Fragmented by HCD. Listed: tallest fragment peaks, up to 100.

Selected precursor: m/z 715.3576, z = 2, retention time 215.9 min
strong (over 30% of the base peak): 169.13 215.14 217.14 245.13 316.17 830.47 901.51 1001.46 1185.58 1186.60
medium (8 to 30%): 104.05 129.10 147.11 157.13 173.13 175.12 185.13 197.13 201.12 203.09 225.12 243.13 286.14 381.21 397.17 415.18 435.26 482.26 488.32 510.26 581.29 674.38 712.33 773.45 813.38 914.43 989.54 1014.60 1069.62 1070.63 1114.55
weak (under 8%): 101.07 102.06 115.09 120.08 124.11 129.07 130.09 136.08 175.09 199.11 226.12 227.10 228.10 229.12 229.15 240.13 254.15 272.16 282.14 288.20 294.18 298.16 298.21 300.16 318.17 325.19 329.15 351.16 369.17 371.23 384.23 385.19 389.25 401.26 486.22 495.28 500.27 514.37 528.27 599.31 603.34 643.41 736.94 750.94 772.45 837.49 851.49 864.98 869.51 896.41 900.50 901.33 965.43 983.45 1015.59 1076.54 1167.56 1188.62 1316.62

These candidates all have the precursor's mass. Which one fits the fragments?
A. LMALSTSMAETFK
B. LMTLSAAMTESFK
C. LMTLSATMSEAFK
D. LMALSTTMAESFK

D (LMALSTTMAESFK). Matched fragment ions of the b and y series: 10 for A, 9 for B, 9 for C and 14 for D.

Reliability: very high, 99%
Matched peaks:
  102.06 immonium E
  104.05 immonium M
  120.08 immonium F
  129.10 y1-H2O
  130.09 y1-NH3
  147.11 y1
  157.13 internal AL-CO
  173.13 internal LS-CO
  175.09 internal MA-CO
  185.13 internal AL
  201.12 internal LS
  203.09 internal MA
  217.14 a2
  245.13 b2
  254.15 internal ALS-H2O
  272.16 internal ALS
  294.18 y2
  298.16 b3-H2O
  316.17 b3
  381.21 y3
  510.26 y4
  581.29 y5
  712.33 y6
  813.38 y7
  896.41 y8-H2O
  914.43 y8
  983.45 y9-H2O
  1001.46 y9
  1114.55 y10
  1185.58 y11
  1316.62 y12
Likely also present: EIGDIAGVADVTIR, charge 2, m/z 714.89; its peaks: y1 175.12, b2 243.13, y2 288.20, b3 300.16, y3 389.25, b4 415.18, y4 488.32, b5 528.27, b6 599.31, y5 603.34, y6 674.38, y7 773.45, y8 830.47, y9 901.51, y10 1014.60